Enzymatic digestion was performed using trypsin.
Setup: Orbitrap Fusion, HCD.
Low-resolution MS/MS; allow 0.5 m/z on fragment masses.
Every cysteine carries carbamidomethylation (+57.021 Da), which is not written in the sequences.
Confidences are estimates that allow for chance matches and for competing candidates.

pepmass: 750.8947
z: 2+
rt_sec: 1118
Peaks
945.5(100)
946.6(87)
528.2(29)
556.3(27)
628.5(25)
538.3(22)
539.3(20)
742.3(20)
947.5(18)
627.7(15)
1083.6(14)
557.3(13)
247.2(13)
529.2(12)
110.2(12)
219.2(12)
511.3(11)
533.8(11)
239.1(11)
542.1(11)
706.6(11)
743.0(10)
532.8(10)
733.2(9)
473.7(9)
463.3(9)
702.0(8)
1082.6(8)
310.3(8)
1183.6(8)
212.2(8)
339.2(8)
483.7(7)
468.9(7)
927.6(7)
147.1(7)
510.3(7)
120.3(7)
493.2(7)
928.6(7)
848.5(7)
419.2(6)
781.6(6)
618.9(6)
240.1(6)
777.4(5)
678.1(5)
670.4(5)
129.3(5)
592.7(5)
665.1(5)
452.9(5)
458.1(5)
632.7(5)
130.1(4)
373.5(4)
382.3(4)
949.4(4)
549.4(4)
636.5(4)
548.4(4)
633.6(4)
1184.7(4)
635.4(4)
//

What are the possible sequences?
FVATHPAAATAGSTAK
Probability: 99%

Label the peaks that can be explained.
945.5: y11+, 528.2: a5+, 556.3: b5+, 538.3: b5-H2O+, 557.3: b5+ isotope, 247.2: b2+, 110.2: imm H, 219.2: a2+, 542.1: y12++, 706.6: y8+ or b7-H2O+, 473.7: y11++, 463.3: y5+, 1082.6: y12+, 1183.6: y13+, 927.6: y11-H2O+, 147.1: y1+, 419.2: b4+, 129.3: y1-H2O+, 949.4: b10-H2O+, 1184.7: y13+ isotope

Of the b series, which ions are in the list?
b2, b4 and b5.

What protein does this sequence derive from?
Catalase-related peroxidase (KEC54_13030, A0AAX3WPH9), residues 163 to 178; number of other genes with the same peptide: 2.

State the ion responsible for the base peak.
The peak at m/z 945.5 is the ion y11+, which here means the last 11 residues (PAAATAGSTAK), charge 1+.

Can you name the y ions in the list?
y1, y5, y11, y12 and y13.